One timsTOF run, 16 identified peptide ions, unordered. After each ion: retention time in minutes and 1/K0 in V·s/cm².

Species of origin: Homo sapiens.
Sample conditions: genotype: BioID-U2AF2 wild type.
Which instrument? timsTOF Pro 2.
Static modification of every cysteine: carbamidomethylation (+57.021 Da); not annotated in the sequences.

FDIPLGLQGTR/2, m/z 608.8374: 76.3 min, 1/K0 0.931
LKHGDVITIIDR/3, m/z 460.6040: 47.7 min, 1/K0 0.788
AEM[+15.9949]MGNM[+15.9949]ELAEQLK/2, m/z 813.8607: 53.1 min, 1/K0 1.067
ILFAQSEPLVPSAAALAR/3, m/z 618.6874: 85.8 min, 1/K0 0.969
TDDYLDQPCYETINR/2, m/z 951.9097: 60.3 min, 1/K0 1.139
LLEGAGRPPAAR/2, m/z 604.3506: 42.6 min, 1/K0 0.963
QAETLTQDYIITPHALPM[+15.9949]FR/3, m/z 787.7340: 80.0 min, 1/K0 1.001
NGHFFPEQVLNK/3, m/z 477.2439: 56.8 min, 1/K0 0.780
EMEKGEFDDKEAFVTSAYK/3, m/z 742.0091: 55.8 min, 1/K0 0.975
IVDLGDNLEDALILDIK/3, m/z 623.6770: 100.8 min, 1/K0 0.908
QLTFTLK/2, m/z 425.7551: 58.5 min, 1/K0 0.804
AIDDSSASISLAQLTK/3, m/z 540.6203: 71.9 min, 1/K0 0.889
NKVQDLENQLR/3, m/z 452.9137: 63.5 min, 1/K0 0.798
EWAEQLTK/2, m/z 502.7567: 47.0 min, 1/K0 0.864
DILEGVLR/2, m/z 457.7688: 72.0 min, 1/K0 0.823
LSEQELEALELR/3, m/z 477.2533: 72.5 min, 1/K0 0.802